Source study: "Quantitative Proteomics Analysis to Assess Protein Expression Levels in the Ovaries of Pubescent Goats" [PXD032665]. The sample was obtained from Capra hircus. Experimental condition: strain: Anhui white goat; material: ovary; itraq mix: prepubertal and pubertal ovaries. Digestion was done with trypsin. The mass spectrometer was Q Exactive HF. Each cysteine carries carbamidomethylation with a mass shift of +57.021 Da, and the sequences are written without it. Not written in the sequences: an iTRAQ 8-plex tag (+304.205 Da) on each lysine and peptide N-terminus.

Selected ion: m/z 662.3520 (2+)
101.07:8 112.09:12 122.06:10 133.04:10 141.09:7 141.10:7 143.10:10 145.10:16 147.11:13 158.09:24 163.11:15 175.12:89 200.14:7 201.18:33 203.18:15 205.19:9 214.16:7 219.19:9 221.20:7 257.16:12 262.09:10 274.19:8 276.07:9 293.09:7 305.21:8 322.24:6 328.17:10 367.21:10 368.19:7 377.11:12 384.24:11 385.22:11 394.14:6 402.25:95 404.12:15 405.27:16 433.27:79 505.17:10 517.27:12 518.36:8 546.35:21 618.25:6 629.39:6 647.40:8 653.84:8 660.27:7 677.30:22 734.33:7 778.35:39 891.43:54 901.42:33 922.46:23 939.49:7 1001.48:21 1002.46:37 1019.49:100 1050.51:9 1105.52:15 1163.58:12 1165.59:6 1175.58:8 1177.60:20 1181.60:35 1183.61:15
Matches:
1. QLTCDQVR [99%]
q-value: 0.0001
Residues whose order the peaks leave open: none
Ions assigned: 402.25 -> y3 | 175.12 -> y1 | 433.27 -> b1 | 891.43 -> y7 | 778.35 -> y6 | 158.09 -> y1-17 | 922.46 -> b5 | 677.30 -> y5 | 546.35 -> b2 | 405.27 -> a1 | 404.12 -> internal CDQ | 112.09 -> Imm-R-17 | 257.16 -> y2-17 | 517.27 -> y4 | 377.11 -> internal TCD | 385.22 -> y3-17 | 384.24 -> y3-18 | 262.09 -> internal TC | 505.17 -> internal TCDQ | 133.04 -> Imm-C(cam) | 1050.51 -> b6 | 276.07 -> internal CD | 518.36 -> a2 | 647.40 -> b3 | 274.19 -> y2 | 101.07 -> Imm-Q | 305.21 -> cleaved tag | 653.84 -> precursor-17(2+) | 660.27 -> y5-17 | 629.39 -> b3-18